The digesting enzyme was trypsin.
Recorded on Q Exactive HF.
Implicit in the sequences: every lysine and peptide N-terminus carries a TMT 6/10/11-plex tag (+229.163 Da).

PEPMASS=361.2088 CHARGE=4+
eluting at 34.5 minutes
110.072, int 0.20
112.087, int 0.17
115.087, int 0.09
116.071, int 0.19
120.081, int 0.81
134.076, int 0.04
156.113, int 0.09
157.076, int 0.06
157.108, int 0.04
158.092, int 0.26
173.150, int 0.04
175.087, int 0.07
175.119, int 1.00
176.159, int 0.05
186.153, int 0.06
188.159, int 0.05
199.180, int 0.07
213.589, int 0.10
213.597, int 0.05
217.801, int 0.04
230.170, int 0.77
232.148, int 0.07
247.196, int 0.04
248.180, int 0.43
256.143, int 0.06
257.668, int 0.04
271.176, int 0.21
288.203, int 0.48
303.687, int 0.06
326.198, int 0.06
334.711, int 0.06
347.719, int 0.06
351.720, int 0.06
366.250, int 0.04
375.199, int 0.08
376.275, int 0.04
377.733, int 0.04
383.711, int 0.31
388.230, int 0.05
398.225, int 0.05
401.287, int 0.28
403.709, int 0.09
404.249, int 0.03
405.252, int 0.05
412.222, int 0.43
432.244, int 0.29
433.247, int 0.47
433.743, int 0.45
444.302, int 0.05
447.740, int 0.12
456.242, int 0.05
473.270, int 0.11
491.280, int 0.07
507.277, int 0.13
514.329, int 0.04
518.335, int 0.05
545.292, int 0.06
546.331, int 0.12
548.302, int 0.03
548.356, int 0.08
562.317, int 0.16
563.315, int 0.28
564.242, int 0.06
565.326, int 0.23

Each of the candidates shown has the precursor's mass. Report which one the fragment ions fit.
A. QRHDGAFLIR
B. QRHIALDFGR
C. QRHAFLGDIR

A, that is, QRHDGAFLIR.

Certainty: near certain, 99%
Ions assigned:
mz,ion
110.072,imm. H
112.087,imm. R-NH3
120.081,imm. F
157.108,y1-H2O
158.092,y1-NH3
175.119,y1
217.801,b3³⁺
230.170,whole tag
256.143,b4³⁺
257.668,b2²⁺
271.176,y2-NH3
288.203,y2
326.198,b3²⁺
375.199,b4-NH3²⁺
383.711,b4²⁺
401.287,y3
403.709,b5-NH3²⁺
412.222,b5²⁺
447.740,b6²⁺
456.242,y8-NH3²⁺
514.329,b2
548.356,y4